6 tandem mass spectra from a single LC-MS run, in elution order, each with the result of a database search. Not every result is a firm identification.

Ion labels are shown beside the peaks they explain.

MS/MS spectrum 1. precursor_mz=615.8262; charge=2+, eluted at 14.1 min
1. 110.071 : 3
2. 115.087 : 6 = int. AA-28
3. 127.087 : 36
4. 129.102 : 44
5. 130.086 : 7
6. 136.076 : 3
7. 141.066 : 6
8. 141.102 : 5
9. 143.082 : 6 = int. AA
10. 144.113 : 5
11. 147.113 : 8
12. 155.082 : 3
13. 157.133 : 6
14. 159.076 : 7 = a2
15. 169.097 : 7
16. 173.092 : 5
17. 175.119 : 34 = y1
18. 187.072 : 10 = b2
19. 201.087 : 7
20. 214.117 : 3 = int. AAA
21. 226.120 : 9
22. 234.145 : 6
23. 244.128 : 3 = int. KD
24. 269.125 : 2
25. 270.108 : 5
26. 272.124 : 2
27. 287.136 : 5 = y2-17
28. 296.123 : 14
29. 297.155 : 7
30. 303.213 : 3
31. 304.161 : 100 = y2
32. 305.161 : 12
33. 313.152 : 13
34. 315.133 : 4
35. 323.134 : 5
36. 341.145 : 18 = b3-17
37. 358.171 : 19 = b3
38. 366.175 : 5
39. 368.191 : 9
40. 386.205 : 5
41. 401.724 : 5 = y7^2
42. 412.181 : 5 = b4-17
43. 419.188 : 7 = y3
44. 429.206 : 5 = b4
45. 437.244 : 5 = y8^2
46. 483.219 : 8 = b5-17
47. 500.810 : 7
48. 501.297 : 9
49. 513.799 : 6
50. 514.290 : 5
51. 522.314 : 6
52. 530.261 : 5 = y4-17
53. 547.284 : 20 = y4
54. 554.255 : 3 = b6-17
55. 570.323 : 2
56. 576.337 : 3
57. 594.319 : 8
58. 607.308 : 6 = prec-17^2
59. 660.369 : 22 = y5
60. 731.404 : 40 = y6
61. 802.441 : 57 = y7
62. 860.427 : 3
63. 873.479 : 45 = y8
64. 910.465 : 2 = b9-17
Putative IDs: {"ADK(carb)AAAIKDER": 0.80, "(carb)-ADKAAAIKDER": 0.05}

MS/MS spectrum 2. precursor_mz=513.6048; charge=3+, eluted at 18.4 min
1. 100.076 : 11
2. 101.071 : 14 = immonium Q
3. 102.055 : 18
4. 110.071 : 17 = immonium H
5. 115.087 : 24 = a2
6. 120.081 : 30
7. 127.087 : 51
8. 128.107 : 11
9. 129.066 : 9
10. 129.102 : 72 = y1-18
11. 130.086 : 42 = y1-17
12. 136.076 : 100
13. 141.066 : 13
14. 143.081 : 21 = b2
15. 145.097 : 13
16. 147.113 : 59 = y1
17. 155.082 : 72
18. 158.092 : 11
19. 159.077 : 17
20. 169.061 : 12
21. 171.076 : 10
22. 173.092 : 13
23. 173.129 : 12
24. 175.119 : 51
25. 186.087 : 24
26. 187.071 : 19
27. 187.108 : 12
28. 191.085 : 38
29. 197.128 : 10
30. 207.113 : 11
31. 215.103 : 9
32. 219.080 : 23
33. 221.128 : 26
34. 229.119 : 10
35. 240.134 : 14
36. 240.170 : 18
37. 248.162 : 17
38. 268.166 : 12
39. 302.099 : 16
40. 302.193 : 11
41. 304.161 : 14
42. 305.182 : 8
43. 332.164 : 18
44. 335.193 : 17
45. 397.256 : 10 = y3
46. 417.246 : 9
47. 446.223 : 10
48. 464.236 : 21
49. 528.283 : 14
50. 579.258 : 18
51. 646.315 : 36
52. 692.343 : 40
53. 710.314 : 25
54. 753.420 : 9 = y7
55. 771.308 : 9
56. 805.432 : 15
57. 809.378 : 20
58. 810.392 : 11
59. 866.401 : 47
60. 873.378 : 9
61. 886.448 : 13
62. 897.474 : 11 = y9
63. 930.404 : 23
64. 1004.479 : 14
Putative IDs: {"AAGQVDVSGPSTAHIK at M+1": 0.65, "other": 0.35}

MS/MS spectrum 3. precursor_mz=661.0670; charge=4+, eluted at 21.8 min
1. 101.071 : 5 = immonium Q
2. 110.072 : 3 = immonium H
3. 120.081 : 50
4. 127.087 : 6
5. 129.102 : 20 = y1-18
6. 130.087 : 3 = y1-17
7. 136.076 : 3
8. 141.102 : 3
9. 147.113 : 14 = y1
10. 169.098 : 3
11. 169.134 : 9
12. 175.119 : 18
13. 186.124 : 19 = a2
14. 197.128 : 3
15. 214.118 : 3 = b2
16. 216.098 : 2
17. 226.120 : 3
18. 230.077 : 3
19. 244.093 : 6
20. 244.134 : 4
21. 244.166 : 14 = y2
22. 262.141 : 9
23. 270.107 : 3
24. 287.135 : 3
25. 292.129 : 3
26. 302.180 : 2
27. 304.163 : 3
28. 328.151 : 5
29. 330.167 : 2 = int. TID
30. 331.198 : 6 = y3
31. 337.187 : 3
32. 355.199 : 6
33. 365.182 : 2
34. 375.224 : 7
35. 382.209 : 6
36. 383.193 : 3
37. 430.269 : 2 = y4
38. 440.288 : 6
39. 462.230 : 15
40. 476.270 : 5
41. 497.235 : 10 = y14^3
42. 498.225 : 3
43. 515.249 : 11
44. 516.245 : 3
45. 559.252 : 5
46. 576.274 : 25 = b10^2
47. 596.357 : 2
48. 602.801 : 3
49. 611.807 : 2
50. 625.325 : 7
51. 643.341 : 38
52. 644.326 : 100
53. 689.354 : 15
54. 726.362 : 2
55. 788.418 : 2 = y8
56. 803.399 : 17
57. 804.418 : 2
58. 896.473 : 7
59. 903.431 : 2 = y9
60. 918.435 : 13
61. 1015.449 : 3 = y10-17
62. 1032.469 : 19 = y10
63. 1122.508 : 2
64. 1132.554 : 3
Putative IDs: {"NVDQQQHSTIDVDKEDAATDVSPK at M+1": 0.90}

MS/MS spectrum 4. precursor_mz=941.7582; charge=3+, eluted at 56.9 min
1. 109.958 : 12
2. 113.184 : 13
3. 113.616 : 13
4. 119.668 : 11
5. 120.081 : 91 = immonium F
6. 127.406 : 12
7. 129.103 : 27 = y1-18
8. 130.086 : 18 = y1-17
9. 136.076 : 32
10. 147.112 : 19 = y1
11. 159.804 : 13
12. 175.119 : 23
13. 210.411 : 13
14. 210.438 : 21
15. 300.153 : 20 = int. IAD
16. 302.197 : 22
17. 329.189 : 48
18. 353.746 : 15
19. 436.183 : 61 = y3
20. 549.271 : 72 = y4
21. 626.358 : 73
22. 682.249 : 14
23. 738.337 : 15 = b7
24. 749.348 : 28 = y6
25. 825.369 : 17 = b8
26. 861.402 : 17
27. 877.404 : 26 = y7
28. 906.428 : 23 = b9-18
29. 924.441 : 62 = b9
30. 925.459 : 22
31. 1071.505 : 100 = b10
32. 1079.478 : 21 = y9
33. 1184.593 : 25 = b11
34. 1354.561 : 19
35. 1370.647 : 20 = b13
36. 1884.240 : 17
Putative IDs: {"LAEEAHSSVFIADVNC(cam)SDQAELC(cam)EK at M+1": 0.95}

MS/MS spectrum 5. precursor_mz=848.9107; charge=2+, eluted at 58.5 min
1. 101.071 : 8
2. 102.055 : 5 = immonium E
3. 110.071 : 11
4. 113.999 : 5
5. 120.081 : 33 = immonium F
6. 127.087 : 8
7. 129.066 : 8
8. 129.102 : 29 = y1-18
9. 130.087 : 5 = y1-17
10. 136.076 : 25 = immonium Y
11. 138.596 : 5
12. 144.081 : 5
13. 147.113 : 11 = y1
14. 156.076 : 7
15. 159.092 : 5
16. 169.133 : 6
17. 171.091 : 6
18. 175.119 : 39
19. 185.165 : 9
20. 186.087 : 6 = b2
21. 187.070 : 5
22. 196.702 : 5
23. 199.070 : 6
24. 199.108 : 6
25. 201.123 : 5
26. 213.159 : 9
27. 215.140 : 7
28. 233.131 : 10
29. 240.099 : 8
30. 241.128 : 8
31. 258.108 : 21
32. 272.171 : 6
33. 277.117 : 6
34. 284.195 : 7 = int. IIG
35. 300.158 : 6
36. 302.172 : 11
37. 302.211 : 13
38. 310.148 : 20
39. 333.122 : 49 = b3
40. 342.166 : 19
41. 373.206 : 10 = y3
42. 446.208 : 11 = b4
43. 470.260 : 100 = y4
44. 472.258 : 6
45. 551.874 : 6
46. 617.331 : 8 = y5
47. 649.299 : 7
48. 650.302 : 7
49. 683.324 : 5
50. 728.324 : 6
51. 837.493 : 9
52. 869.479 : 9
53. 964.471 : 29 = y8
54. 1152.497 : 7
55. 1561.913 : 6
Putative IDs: {"ANM(ox)IIGDPSYFPPEK at M+2": 0.99}

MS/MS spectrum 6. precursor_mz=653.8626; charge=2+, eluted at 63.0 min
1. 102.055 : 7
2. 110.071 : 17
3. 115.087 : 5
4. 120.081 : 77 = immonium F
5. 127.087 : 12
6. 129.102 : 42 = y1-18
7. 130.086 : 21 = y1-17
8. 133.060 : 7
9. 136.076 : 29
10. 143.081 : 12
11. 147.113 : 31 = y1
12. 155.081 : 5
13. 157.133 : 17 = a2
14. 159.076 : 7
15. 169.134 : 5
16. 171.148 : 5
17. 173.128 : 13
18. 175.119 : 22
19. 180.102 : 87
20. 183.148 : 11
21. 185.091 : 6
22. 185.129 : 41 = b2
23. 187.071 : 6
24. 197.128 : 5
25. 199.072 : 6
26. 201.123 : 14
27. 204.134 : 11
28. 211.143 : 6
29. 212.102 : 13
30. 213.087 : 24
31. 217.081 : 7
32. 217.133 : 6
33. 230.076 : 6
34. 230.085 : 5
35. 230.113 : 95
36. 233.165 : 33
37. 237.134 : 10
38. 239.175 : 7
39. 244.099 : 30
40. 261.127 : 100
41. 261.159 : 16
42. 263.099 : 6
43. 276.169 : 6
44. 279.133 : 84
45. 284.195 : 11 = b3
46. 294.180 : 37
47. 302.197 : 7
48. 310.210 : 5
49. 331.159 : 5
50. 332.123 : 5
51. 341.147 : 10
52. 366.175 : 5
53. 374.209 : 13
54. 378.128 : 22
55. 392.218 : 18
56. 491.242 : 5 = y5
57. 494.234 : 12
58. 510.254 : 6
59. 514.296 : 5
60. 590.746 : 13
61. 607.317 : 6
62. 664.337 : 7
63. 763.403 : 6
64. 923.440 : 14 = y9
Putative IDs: {"IAVVFADVSAADK at M+1": 0.55, "other": 0.45}

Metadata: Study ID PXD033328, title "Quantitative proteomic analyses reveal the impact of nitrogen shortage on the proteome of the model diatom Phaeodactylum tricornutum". Sample organism: Phaeodactylum tricornutum. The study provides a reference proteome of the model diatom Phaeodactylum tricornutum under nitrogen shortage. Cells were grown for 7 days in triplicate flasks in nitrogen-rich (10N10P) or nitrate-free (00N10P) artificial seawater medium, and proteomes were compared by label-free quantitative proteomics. The sample: strain: Pt1 CCMP2561; material: cells; time: 7 days. The proteins underwent trypsin digestion. Instrument used: Q Exactive HF. Fragmentation used: HCD.